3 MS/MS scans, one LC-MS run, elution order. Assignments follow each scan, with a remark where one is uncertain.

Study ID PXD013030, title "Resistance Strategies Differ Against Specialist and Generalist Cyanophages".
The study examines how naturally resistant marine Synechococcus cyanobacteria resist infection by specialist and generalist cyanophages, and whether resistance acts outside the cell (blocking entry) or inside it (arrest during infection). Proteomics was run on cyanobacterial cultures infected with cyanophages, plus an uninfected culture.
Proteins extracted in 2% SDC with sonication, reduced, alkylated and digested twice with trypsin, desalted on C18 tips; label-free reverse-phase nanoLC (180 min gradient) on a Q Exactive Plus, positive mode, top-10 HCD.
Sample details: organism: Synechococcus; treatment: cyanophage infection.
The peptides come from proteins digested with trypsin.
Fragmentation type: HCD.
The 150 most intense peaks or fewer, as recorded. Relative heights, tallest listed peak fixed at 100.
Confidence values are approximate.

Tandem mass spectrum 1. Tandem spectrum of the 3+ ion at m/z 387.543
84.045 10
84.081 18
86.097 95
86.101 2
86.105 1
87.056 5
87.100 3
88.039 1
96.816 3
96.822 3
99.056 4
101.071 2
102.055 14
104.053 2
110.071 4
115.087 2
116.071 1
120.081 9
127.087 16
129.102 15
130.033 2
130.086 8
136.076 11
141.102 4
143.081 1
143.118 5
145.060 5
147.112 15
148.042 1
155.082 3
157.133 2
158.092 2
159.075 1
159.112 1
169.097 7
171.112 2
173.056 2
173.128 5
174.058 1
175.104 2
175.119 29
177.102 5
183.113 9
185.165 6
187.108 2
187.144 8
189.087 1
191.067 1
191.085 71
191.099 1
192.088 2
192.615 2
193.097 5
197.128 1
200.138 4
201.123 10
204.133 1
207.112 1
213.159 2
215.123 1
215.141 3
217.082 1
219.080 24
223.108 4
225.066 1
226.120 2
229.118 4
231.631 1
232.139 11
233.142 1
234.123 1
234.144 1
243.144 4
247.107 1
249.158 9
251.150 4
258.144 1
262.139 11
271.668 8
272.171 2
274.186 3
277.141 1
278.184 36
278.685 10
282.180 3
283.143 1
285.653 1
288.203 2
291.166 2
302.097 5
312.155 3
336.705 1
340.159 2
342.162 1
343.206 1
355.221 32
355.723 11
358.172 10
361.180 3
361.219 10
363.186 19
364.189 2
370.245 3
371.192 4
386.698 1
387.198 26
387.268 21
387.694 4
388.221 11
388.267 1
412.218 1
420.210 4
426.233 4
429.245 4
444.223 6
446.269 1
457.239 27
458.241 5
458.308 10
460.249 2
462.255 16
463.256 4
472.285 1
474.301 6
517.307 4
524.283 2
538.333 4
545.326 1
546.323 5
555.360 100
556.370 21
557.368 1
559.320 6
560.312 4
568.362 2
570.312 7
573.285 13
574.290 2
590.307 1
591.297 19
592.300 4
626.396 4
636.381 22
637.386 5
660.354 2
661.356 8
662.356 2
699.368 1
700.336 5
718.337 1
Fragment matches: 86.097 immonium L/I, 457.239 b4, 363.186 y3, 591.297 y5, 84.081 immonium K-NH3, 462.255 y4, 129.102 y1-H2O, 147.112 y1, 102.055 immonium E, 573.285 y5-H2O, 262.139 y2, 358.172 b3, 84.045 immonium E-H2O, 130.086 y1-NH3, 87.056 a1, 458.241 b4 13C, 592.300 y5 13C, 429.245 a4, 243.144 b2, 463.256 y4 13C, 574.290 y5-H2O 13C, 364.189 y3 13C, 340.159 b3-H2O, 226.120 b2-NH3, 231.631 y4++, 699.368 b6, 88.039 immonium D
Top hit: (cam)-GKDVIEVTDK
P(correct): 55%
Close rivals: GK(cam)DVIEVTDK (15%); anything else (30%)
Localization is not certain.
Observed mass: 1159.607 Da

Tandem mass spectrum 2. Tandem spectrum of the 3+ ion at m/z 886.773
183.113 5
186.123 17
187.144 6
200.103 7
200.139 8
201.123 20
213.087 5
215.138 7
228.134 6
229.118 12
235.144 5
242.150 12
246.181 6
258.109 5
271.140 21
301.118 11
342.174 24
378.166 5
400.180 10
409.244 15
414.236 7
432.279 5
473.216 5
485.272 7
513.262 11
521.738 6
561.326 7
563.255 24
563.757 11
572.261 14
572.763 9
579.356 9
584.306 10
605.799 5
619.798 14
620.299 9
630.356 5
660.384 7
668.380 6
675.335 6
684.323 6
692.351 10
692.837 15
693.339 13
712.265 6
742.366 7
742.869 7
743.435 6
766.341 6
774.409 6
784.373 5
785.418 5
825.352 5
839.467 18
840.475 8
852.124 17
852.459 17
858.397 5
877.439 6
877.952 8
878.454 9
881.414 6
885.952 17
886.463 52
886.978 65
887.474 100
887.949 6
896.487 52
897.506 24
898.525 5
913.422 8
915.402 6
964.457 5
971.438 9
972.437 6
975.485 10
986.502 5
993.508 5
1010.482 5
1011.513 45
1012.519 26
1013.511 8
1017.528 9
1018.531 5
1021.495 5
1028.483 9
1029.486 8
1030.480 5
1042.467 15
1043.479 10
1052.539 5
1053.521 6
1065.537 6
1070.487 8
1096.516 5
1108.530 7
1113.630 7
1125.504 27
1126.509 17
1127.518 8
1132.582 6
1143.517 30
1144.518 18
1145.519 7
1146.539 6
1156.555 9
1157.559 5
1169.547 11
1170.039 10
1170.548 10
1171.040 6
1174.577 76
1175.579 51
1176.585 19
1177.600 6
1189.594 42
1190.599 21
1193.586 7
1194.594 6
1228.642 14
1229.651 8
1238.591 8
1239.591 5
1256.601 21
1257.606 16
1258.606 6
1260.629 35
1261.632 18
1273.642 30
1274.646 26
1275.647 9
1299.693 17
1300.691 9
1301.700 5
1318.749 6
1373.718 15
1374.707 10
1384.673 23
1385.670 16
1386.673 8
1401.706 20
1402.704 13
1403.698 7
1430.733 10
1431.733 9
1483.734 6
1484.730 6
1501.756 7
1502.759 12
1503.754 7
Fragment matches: 1174.577 y10, 896.487 y8, 1175.579 y10 13C, 1011.513 y9, 1273.642 y11, 1143.517 b11, 1125.504 b11-H2O, 1012.519 y9 13C, 1274.646 y11 13C, 563.255 b11-H2O++, 1384.673 b13, 1256.601 b12, 1401.706 y12, 201.123 a2, 1176.585 y10 13C2, 1144.518 b11 13C, 839.467 y7, 186.123 GK internal, 1126.509 b11-H2O 13C, 1385.670 b13 13C, 1257.606 b12 13C, 692.837 b13++, 1042.467 b10, 409.244 y3, 572.261 b11++, 619.798 b12-H2O++, 1402.704 y12 13C, 693.339 b13++ 13C, 229.118 b2, 242.150 IQ internal, 563.757 b11-H2O++ 13C, 692.351 y12-H2O++, 572.763 b11++ 13C, 579.356 y5, 1275.647 y11 13C2, 1156.555 y10-H2O, 620.299 b12-H2O++ 13C, 1386.673 b13 13C2, 200.139 QV-CO internal, 840.475 y7 13C, 913.422 b9, 1127.518 b11-H2O 13C2, 1238.591 b12-H2O, 742.366 b14++, 1145.519 b11 13C2, 215.138 TI internal, 742.869 b14++ 13C, 414.236 b4, 1403.698 y12 13C2, 246.181 y2, 684.323 b13-NH3++, 187.144 TI-CO internal, 228.134 QV internal, 881.414 b16++, 1483.734 b14, 1258.606 b12 13C2, 1484.730 b14 13C, 521.738 b10++, 1239.591 b12-H2O 13C, 378.166 VYD internal, 1157.559 y10-H2O 13C, 993.508 y9-H2O
Top hit: DLGKPEGSEETIQVYDGPYGLYVK isolated at M+1
P(correct): 99%
Close rivals: none found
Mods: none
Theoretical neutral mass: 2656.2908 Da
Observed mass: 2657.297 Da (M+1 peak)

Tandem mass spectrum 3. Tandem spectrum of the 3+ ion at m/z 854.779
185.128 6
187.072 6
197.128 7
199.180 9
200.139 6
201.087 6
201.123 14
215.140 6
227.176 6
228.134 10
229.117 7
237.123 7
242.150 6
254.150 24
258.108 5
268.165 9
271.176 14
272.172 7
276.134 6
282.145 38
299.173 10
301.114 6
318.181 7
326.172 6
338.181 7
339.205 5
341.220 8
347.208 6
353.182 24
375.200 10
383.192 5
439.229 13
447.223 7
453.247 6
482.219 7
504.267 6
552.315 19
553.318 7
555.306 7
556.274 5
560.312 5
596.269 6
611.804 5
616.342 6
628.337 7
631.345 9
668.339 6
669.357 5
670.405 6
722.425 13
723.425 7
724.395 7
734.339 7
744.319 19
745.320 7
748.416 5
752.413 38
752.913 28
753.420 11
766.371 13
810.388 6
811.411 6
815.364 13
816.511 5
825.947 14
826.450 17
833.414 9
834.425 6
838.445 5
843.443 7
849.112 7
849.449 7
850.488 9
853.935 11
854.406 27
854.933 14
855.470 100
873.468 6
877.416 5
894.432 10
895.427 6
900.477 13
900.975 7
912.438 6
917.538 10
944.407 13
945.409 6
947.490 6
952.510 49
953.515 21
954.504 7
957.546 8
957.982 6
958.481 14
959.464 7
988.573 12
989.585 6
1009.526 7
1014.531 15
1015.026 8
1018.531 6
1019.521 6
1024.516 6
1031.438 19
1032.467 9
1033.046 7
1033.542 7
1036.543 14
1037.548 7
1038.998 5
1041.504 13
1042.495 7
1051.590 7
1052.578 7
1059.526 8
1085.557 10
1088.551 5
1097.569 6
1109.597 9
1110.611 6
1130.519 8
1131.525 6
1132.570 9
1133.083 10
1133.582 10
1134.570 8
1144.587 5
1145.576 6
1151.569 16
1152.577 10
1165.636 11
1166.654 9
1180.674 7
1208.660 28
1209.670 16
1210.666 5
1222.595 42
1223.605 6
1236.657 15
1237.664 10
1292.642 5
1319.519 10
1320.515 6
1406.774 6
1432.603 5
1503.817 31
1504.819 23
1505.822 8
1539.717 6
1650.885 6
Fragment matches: no assignments
Top hit: unidentified
Observed mass: 2561.315 Da